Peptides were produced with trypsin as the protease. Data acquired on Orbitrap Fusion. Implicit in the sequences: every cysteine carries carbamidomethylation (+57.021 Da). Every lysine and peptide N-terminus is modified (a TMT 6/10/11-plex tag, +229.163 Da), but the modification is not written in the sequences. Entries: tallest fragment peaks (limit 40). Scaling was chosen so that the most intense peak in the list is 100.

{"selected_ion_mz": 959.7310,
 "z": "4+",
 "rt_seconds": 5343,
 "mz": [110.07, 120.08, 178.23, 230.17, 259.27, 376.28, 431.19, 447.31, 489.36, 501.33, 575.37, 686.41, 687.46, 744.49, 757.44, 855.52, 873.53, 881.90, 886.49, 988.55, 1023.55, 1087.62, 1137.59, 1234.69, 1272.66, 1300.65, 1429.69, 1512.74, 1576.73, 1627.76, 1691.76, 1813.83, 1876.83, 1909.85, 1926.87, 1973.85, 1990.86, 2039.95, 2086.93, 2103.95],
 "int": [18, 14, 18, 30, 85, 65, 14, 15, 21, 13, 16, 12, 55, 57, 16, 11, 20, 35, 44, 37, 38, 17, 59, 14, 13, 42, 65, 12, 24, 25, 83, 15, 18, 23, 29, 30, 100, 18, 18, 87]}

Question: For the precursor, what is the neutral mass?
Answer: The calculation (m/z − 1.00728) × 4 returns 3834.895 Da.

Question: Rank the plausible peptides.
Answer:
  SAIANAEHNYEM[Oxidation]DANNLVISQAFVDEGPTLK, 90%

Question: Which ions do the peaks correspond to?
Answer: 110.07 -> H immonium, 120.08 -> F immonium, 230.17 -> cleaved tag, 376.28 -> y1, 489.36 -> y2, 501.33 -> b3, 686.41 -> b5, 687.46 -> y4, 744.49 -> y5, 757.44 -> b6, 855.52 -> y6-H2O, 873.53 -> y6, 881.90 -> b14²⁺, 886.49 -> b7, 988.55 -> y7, 1023.55 -> b8, 1087.62 -> y8, 1137.59 -> b9, 1234.69 -> y9, 1272.66 -> a10, 1300.65 -> b10, 1429.69 -> b11, 1512.74 -> b12-CH4SO, 1576.73 -> b12, 1627.76 -> b13-CH4SO, 1691.76 -> b13, 1876.83 -> b15, 1973.85 -> b16-NH3, 2086.93 -> b17-NH3, 2103.95 -> b17